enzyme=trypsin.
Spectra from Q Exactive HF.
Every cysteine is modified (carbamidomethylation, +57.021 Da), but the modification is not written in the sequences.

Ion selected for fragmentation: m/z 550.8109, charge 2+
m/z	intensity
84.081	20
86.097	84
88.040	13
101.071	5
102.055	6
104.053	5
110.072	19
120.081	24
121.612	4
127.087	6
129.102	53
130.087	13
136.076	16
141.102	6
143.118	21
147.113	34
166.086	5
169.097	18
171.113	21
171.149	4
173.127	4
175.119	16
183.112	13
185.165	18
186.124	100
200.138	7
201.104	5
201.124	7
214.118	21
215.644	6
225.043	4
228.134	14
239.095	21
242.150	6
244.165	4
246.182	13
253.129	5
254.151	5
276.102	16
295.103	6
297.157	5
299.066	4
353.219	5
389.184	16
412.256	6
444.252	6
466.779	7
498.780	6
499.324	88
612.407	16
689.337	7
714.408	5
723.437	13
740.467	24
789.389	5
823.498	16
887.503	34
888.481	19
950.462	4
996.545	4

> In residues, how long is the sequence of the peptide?
Residues: 10.

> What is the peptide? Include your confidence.
NVM(ox)QIPGVVK
ID confidence: 0.99
Other candidates: none

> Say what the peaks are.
[(147.113, "y1"), (246.182, "y2"), (499.324, "y5"), (612.407, "y6"), (740.467, "y7"), (887.503, "y8"), (444.252, "y8^2+"), (214.118, "b2"), (129.102, "y1-18"), (130.087, "y1-17"), (723.437, "y7-17"), (823.498, "y8-64"), (412.256, "y8-64^2+"), (297.157, "b3-64"), (186.124, "a2"), (242.150, "int(QI)"), (254.151, "int(PGV)"), (276.102, "int(M(ox)Q)"), (353.219, "int(PGVV)"), (389.184, "int(M(ox)QI)"), (84.081, "imm. K-17"), (86.097, "imm. L/I"), (101.071, "imm. Q"), (104.053, "imm. M")]

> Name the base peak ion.
m/z: 186.124 | Ion: a2 | Description: the first 2 residues (NV), charge 1+, minus CO

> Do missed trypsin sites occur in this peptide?
Missed cleavages: none.

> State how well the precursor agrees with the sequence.
By calculation the m/z is 550.8103, which means an error of +1.2 ppm.